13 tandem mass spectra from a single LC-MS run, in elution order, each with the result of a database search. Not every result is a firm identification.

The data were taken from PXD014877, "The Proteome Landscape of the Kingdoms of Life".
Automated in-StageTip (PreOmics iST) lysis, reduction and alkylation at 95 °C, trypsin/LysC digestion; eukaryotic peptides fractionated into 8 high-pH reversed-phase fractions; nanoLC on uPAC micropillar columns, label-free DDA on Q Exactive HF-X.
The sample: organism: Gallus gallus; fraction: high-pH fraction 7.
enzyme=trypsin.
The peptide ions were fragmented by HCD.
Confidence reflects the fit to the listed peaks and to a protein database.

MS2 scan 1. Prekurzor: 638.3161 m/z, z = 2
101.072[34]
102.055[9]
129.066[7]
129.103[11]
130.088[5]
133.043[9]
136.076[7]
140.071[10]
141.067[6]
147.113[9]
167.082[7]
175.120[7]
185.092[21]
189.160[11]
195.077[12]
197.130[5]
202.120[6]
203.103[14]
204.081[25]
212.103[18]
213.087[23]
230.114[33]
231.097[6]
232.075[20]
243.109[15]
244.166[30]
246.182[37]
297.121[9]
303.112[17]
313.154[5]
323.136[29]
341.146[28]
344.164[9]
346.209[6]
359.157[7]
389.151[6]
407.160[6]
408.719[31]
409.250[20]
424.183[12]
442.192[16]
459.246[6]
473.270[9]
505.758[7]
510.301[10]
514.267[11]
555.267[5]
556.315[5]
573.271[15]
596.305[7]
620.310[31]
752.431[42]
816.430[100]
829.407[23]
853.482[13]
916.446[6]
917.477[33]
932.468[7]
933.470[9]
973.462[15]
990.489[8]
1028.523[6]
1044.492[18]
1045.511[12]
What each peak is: 147.11: y_1+ | 244.17: y_2+ | 473.27: y_4+ | 620.31: y_5+ | 816.43: y_7+ | 408.72: y_7++ | 917.48: y_8+ | 459.25: y_8++ | 231.10: b_2+ | 359.16: b_3+ | 129.10: y_1-H2O+ | 130.09: y_1-NH3+ | 752.43: y_7-CH4SO+ | 853.48: y_8-CH4SO+ | 514.27: y_9-H2O++ | 213.09: b_2-H2O+ | 341.15: b_3-H2O+ | 442.19: b_4-H2O+ | 102.06: a_1+ | 203.10: a_2+ | 344.16: int. PVM(+15.99) | 573.27: int. PVM(+15.99)TQ | 101.07: Q immonium
Peptide call: ETQTPVM(+15.99)TQPK, probability 99%

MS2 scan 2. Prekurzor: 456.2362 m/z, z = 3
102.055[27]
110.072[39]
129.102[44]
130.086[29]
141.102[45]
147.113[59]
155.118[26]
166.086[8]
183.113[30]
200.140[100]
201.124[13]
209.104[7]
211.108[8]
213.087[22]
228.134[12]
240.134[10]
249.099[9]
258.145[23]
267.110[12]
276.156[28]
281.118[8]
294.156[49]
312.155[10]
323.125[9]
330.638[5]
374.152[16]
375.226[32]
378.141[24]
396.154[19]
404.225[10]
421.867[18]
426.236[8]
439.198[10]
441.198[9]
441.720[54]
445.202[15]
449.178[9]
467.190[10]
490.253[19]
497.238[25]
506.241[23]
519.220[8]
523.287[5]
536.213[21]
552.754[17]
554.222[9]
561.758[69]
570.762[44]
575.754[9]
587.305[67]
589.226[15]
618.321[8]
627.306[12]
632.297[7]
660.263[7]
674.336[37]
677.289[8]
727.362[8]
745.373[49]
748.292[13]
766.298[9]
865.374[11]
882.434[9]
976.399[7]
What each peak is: 404.23: y_4+ | 618.32: y_6+ | 200.14: b_2+ | 426.24: b_4+ | 523.29: b_5+ | 183.11: b_2-NH3+ | 312.16: b_3-NH3+ | 102.06: E immonium
Peptide call: KAEPPPEDVTAGR, probability 75%
Looks chimeric with: NIEEHASPDVEK (3+), giving 147.11: y_1+ | 228.13: b_2+ | 276.16: y_2+ | 375.23: y_3+ | 490.25: y_4+ | 587.31: y_5+ | 674.34: y_6+ | 745.37: y_7+ | 882.43: y_8+

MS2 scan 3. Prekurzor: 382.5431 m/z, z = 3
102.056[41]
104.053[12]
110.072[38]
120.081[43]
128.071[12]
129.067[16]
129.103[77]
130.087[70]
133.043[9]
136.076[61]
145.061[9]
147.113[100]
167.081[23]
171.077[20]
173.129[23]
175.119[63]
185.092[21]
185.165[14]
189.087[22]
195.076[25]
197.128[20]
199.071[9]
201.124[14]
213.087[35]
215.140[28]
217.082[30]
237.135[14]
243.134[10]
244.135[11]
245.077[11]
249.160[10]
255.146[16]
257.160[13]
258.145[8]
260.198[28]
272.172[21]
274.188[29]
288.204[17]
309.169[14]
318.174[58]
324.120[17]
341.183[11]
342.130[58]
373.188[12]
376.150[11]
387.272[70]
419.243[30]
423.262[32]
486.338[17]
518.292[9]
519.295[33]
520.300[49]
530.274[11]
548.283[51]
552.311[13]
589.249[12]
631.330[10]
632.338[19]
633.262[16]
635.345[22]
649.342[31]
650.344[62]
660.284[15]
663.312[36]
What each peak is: 175.12: y_1+ | 274.19: y_2+ | 387.27: y_3+ | 486.34: y_4+ | 589.25: b_5+ | 660.28: b_6+ | 257.16: y_2-NH3+ | 102.06: E immonium
Peptide call: TKDEDAVIVR, probability 90%

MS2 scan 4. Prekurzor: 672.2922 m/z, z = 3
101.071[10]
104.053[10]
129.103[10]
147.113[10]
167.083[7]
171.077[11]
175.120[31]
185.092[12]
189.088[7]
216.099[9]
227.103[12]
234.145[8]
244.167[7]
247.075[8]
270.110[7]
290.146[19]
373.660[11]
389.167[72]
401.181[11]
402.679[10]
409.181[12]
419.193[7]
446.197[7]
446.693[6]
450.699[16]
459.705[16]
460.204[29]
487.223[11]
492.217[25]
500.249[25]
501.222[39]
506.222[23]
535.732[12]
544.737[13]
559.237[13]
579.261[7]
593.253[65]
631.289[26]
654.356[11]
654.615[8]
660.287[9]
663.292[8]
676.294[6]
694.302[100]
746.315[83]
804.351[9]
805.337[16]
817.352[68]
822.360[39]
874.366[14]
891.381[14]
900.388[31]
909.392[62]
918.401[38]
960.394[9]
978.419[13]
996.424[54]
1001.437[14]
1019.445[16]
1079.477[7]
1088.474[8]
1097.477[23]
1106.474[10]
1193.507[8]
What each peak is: 175.12: y_1+ | 290.15: y_2+ | 419.19: y_3+ | 506.22: y_4+ | 593.25: y_5+ | 694.30: y_6+ | 822.36: y_7+ | 909.39: y_8+ | 996.42: y_9+ | 1097.48: y_10+ | 401.18: b_3+ | 500.25: b_4+ | 631.29: b_5+ | 746.32: b_6+ | 373.66: b_6++ | 817.35: b_7+ | 409.18: b_7++ | 918.40: b_8+ | 459.71: b_8++ | 1019.45: b_9+ | 1106.47: b_10+ | 1193.51: b_11+ | 676.29: y_6-H2O+ | 804.35: y_7-H2O+ | 805.34: y_7-NH3+ | 402.68: y_7-H2O++ | 891.38: y_8-H2O+ | 446.20: y_8-H2O++ | 446.69: y_8-NH3++ | 978.42: y_9-H2O+ | 900.39: b_8-H2O+ | 450.70: b_8-H2O++ | 1001.44: b_9-H2O+ | 501.22: b_9-H2O++ | 1088.47: b_10-H2O+ | 544.74: b_10-H2O++ | 171.08: int. TS-H2O | 189.09: int. TS | 216.10: int. SQ | 247.08: int. MD | 389.17: int. DATT | 101.07: Q immonium | 104.05: M immonium
Peptide call: REDVMDATTSSQTSSEDR, probability 99%

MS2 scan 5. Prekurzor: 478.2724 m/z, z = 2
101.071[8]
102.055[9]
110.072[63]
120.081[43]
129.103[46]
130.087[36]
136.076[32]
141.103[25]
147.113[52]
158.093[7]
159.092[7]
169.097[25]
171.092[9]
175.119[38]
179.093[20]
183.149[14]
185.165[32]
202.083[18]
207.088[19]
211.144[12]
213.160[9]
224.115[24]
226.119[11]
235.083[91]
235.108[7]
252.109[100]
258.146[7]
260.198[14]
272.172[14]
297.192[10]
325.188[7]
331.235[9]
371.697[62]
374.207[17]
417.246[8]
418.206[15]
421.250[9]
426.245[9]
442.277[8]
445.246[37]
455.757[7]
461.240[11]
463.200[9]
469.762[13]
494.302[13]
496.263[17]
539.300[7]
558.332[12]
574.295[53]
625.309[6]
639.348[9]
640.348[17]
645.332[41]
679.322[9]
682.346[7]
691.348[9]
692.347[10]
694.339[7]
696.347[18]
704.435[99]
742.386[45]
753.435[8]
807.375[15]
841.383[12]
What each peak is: 147.11: y_1+ | 260.20: y_2+ | 331.24: y_3+ | 494.30: y_4+ | 704.44: y_6+ | 421.25: y_7++ | 252.11: b_2+ | 625.31: b_5+ | 696.35: b_6+ | 129.10: y_1-H2O+ | 130.09: y_1-NH3+ | 235.08: b_2-NH3+ | 679.32: b_6-NH3+ | 224.12: a_2+ | 469.76: precursor-NH3++ | 183.15: int. PL-CO | 211.14: int. PL | 235.11: int. YA | 374.21: int. PLY | 445.25: int. PLYA | 558.33: int. PLYAL | 110.07: H immonium | 136.08: Y immonium
Peptide call: NHPLYALK, probability 99%

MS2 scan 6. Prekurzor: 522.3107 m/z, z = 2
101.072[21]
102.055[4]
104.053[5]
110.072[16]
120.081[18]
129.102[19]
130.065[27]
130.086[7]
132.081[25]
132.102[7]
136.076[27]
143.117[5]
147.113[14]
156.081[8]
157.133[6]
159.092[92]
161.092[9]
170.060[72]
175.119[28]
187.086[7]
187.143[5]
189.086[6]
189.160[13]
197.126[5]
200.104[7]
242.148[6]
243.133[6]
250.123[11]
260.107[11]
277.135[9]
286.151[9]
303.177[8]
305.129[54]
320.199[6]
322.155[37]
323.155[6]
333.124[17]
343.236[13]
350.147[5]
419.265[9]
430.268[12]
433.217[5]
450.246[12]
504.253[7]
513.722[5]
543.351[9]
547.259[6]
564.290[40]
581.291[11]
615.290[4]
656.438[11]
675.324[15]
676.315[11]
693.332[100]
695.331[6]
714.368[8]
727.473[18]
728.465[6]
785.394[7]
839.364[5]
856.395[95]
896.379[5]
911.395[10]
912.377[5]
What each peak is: 147.11: y_1+ | 343.24: y_3+ | 430.27: y_4+ | 543.35: y_5+ | 656.44: y_6+ | 727.47: y_7+ | 189.09: b_2+ | 129.10: y_1-H2O+ | 130.09: y_1-NH3+ | 419.27: y_8-H2O++ | 161.09: a_2+ | 101.07: Q immonium
Peptide call: TSQAILSPVK, probability 90%

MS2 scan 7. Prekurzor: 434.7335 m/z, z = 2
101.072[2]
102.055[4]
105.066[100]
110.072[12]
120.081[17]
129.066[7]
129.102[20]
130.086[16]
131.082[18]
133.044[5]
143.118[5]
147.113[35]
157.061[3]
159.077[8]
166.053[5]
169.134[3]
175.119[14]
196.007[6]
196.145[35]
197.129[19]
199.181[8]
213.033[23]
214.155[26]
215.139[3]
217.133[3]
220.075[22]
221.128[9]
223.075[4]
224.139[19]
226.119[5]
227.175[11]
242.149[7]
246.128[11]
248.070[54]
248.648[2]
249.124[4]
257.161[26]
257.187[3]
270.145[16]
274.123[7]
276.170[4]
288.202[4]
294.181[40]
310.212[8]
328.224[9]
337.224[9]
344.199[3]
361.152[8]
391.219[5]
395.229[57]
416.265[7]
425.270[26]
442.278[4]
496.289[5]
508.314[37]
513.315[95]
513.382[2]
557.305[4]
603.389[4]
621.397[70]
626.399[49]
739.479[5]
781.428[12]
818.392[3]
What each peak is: 147.11: y_1+ | 294.18: y_2+ | 395.23: y_3+ | 508.31: y_4+ | 621.40: y_5+ | 781.43: y_6+ | 391.22: y_6++ | 248.07: b_2+ | 361.15: b_3+ | 129.10: y_1-H2O+ | 130.09: y_1-NH3+ | 276.17: y_2-H2O+ | 603.39: y_5-H2O+ | 220.08: a_2+ | 310.21: int. LIT-H2O | 328.22: int. LIT | 120.08: F immonium | 133.04: C(cam) immonium
Peptide call: SC(+57.02)LITFK, probability 99%

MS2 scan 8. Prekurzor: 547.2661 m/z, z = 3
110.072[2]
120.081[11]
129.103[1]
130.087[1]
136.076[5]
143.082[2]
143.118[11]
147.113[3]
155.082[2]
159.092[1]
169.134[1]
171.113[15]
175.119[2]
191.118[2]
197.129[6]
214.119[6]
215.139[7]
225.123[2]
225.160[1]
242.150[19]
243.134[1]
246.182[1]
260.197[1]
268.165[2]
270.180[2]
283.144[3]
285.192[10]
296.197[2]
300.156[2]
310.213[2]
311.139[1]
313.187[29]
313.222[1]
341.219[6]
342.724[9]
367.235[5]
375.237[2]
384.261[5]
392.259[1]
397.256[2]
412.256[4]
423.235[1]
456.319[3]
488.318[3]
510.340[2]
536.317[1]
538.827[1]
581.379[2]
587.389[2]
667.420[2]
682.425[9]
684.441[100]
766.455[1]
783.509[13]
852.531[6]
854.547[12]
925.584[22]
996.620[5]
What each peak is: 147.11: y_1+ | 246.18: y_2+ | 456.32: y_4+ | 766.46: y_6+ | 129.10: y_1-H2O+ | 130.09: y_1-NH3+ | 110.07: H immonium | 120.08: F immonium | 136.08: Y immonium
Peptide call: EAM(+15.99)EHPYFYPIVK, probability 70%
Looks chimeric with: ELGITALHIK (2+), giving 243.13: b_2+ | 260.20: y_2+ | 300.16: b_3+ | 397.26: y_3+ | 510.34: y_4+ | 581.38: y_5+ | 682.43: y_6+ | 852.53: y_8+

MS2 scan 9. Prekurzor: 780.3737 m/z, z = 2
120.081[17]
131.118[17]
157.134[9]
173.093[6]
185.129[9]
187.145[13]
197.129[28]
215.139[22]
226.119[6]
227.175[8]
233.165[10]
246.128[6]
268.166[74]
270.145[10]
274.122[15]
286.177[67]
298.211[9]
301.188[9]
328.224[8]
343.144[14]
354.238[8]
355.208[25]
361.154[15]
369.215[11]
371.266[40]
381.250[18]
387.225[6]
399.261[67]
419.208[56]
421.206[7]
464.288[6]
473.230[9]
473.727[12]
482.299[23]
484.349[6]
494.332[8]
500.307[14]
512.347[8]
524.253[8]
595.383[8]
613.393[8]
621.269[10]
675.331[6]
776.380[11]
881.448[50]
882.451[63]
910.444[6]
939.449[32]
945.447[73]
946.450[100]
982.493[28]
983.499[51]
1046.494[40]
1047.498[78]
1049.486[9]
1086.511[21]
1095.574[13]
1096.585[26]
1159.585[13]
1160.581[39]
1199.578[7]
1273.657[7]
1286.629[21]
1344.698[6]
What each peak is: 675.33: y_6+ | 776.38: y_7+ | 939.45: y_8+ | 1086.51: y_9+ | 1286.63: y_11+ | 274.12: b_2+ | 361.15: b_3+ | 343.14: b_3-H2O+ | 246.13: a_2+ | 120.08: F immonium
Peptide call: LC(+57.02)SLFYTNEDVAK, probability 90%
Looks chimeric with: LTALITPQVSDPM(+15.99)R (2+), giving 215.14: b_2+ | 286.18: b_3+ | 399.26: b_4+ | 419.21: y_3+ | 512.35: b_5+ | 613.39: b_6+ | 621.27: y_5+ | 945.45: y_8+ | 1046.49: y_9+ | 1159.59: y_10+

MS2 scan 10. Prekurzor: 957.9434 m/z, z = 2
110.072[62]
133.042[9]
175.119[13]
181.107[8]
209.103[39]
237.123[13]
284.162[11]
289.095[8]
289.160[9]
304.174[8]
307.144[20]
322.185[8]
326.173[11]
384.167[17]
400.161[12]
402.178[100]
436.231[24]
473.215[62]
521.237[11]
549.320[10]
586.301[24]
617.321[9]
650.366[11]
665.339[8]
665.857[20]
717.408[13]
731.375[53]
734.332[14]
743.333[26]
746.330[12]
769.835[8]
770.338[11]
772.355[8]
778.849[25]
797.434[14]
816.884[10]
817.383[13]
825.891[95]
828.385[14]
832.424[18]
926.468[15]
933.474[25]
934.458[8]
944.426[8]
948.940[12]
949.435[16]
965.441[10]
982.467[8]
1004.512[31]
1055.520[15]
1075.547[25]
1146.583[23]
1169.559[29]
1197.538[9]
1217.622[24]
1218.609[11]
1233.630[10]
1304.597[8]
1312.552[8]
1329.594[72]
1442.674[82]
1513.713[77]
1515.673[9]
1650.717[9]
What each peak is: 175.12: y_1+ | 289.16: y_2+ | 436.23: y_3+ | 549.32: y_4+ | 650.37: y_5+ | 797.43: y_6+ | 926.47: y_7+ | 1055.52: y_8+ | 1169.56: y_9+ | 1329.59: y_10+ | 1442.67: y_11+ | 1513.71: y_12+ | 825.89: y_13++ | 402.18: b_3+ | 473.22: b_4+ | 586.30: b_5+ | 746.33: b_6+ | 816.88: y_13-H2O++ | 817.38: y_13-NH3++ | 384.17: b_3-H2O+ | 237.12: a_2+ | 948.94: precursor-H2O++ | 949.44: precursor-NH3++ | 181.11: int. HA-CO | 209.10: int. HA | 322.19: int. HAL | 110.07: H immonium | 133.04: C(cam) immonium
Peptide call: TYHALC(+57.02)NEEFTIFNR, probability 99%

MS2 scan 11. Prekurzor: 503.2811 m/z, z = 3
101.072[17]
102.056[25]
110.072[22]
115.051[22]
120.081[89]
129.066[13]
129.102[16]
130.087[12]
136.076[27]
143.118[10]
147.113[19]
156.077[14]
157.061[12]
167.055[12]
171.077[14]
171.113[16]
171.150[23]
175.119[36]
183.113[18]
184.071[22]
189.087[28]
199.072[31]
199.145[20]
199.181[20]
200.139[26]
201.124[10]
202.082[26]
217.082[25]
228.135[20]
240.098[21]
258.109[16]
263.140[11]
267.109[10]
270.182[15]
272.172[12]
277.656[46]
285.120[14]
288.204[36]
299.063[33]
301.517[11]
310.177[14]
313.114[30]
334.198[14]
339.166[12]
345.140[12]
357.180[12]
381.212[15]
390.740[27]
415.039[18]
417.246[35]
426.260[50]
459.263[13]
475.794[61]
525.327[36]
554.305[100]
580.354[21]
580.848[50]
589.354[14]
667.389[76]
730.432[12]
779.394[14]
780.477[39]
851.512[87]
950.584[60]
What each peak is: 175.12: y_1+ | 288.20: y_2+ | 417.25: y_3+ | 554.31: y_4+ | 277.66: y_4++ | 667.39: y_5+ | 334.20: y_5++ | 780.48: y_6+ | 390.74: y_6++ | 851.51: y_7+ | 426.26: y_7++ | 950.58: y_8+ | 475.79: y_8++ | 525.33: y_9++ | 589.35: y_10++ | 115.05: b_2+ | 202.08: b_3+ | 580.35: y_10-H2O++ | 580.85: y_10-NH3++ | 184.07: b_3-H2O+ | 313.11: b_4-H2O+ | 143.12: int. VA-CO | 171.11: int. VA | 171.15: int. VV-CO | 189.09: int. SE-CO | 199.07: int. SE-H2O | 199.15: int. VV | 200.14: int. QV-CO | 217.08: int. SE | 228.14: int. QV | 240.10: int. EQ-H2O | 258.11: int. EQ | 267.11: int. HE | 270.18: int. VVA | 339.17: int. EQV-H2O | 345.14: int. SEQ | 357.18: int. EQV | 101.07: Q immonium | 102.06: E immonium | 110.07: H immonium
Peptide call: GGSEQVVALLHEIR, probability 99%

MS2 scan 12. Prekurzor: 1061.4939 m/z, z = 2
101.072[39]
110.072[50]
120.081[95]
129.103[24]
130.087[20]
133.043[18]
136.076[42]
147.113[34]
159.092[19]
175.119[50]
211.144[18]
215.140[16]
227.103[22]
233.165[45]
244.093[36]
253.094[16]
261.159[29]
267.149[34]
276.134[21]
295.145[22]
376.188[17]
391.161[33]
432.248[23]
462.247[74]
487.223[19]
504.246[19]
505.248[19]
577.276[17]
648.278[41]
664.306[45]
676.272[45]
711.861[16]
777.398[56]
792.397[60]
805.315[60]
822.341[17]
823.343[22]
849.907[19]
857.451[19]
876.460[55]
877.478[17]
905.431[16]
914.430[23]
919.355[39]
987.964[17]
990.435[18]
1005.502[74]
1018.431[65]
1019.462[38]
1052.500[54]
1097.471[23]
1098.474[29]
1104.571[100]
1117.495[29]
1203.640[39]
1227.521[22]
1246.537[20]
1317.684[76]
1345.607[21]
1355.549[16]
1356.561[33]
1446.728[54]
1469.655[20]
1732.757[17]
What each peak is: 175.12: y_1+ | 462.25: y_3+ | 577.28: y_4+ | 664.31: y_5+ | 777.40: y_6+ | 876.46: y_7+ | 1005.50: y_8+ | 1104.57: y_9+ | 1203.64: y_10+ | 1317.68: y_11+ | 1446.73: y_12+ | 792.40: y_13++ | 849.91: y_14++ | 914.43: y_15++ | 987.96: y_16++ | 295.15: b_2+ | 676.27: b_5+ | 805.32: b_6+ | 919.36: b_7+ | 1018.43: b_8+ | 1117.50: b_9+ | 1246.54: b_10+ | 1345.61: b_11+ | 905.43: y_15-H2O++ | 267.15: a_2+ | 648.28: a_5+ | 990.44: a_8+ | 1052.50: precursor-H2O++ | 244.09: int. EN | 253.09: int. DH | 110.07: H immonium | 120.08: F immonium | 159.09: W immonium
Peptide call: FFEDHENVVEVLSDWTR, probability 99%

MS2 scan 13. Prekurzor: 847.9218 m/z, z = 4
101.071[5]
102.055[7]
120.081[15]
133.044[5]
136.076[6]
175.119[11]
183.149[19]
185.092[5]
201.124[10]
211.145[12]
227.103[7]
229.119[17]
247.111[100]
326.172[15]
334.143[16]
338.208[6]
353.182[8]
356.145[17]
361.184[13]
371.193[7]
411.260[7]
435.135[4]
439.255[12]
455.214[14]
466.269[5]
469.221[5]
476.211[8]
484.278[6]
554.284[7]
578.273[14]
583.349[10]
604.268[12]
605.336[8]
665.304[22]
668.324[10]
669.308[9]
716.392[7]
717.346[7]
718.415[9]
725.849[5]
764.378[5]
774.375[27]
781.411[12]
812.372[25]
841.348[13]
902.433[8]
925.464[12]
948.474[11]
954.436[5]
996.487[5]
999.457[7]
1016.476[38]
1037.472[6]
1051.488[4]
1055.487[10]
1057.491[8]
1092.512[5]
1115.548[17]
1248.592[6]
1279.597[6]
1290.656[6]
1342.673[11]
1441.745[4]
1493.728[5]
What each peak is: 175.12: y_1+ | 361.18: y_3+ | 476.21: y_4+ | 604.27: y_5+ | 717.35: y_6+ | 774.38: y_7+ | 902.43: y_8+ | 1016.48: y_9+ | 1115.55: y_10+ | 1342.67: y_12+ | 1441.75: y_13+ | 948.47: y_17++ | 229.12: b_2+ | 326.17: b_3+ | 439.26: b_4+ | 1279.60: b_12+ | 1493.73: b_14+ | 999.46: y_9-NH3+ | 201.12: a_2+ | 411.26: a_4+ | 356.15: int. PEE | 455.21: int. PEEV | 469.22: int. PWGQ | 554.28: int. PEEVV | 668.32: int. PEEVVN | 101.07: Q immonium | 102.06: E immonium
Peptide call: VEPIPWGQAEGDLTPEEVVNLVNQGLQDGER, probability 99%